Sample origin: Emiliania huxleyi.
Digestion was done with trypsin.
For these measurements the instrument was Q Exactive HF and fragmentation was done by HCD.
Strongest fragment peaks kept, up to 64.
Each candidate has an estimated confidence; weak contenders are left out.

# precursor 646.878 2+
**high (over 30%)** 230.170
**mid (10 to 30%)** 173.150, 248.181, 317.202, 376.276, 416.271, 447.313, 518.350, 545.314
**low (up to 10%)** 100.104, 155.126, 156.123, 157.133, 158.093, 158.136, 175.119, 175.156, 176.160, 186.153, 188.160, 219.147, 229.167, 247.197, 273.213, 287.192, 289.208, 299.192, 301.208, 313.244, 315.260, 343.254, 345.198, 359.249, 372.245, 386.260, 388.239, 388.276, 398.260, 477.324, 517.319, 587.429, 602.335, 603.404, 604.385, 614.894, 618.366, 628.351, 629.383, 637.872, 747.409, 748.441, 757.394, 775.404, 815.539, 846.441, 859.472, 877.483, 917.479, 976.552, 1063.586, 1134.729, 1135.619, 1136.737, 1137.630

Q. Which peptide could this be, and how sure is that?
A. [TMT6plex]-SVETEAAK[TMT6plex]
Assignment confidence: 99%

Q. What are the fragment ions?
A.
mz,ion
376.276,y1
447.313,y2
518.350,y3
748.441,y5
877.483,y6
976.552,y7
317.202,b1
416.271,b2
545.314,b3
775.404,b5
846.441,b6
917.479,b7
359.249,y1-NH3
629.383,y4-H2O
859.472,y6-H2O
398.260,b2-H2O
628.351,b4-H2O
757.394,b5-H2O
289.208,a1
388.276,a2
517.319,a3
747.409,a5
637.872,precursor-H2O++
230.170,whole tag

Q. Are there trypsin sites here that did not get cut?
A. No, none.

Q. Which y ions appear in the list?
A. y1, y2, y3, y5, y6 and y7.